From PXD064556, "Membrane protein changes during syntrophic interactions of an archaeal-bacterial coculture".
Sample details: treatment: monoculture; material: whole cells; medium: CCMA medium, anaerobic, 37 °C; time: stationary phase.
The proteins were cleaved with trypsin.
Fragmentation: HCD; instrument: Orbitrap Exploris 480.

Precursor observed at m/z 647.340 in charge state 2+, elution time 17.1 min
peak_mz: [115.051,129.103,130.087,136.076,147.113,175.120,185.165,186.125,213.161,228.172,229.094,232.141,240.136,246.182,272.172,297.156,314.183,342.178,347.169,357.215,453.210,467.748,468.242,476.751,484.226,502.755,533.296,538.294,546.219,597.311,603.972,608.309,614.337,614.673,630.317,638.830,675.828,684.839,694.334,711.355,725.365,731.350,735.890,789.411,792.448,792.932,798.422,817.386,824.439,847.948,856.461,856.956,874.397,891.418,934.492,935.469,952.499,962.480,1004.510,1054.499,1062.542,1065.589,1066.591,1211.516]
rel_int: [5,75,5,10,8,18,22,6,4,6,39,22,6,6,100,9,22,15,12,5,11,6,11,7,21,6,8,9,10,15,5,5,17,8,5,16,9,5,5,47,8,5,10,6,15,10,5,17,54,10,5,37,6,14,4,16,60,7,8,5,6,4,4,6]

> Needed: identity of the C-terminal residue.
R = arginine.

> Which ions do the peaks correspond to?
- 175.120: y1
- 232.141: y2
- 347.169: y3
- 484.226: y4
- 597.311: y5
- 711.355: y6
- 824.439: y7
- 952.499: y8
- 476.751: y8(2+)
- 1065.589: y9
- 533.296: y9(2+)
- 115.051: b2
- 229.094: b3
- 342.178: b4
- 1062.542: b10
- 694.334: y6-NH3
- 934.492: y8-H2O
- 935.469: y8-NH3
- 467.748: y8-H2O(2+)
- 468.242: y8-NH3(2+)
- 453.210: b5-NH3
- 314.183: a4
- 638.830: prec-NH3(2+)
- 1066.591: y9 isotope

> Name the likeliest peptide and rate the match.
1) GGNIQLNLHDGR (confidence 99%)

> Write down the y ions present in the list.
y1, y2, y3, y4, y5, y6, y7, y8 and y9.

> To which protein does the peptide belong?
Small ribosomal subunit protein eS4 (rps4e, P62428, Methanococcus maripaludis), residues 133 to 144.

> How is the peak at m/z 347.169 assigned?
Identity of m/z 347.169: y3 - the last 3 residues (DGR), charge 1+.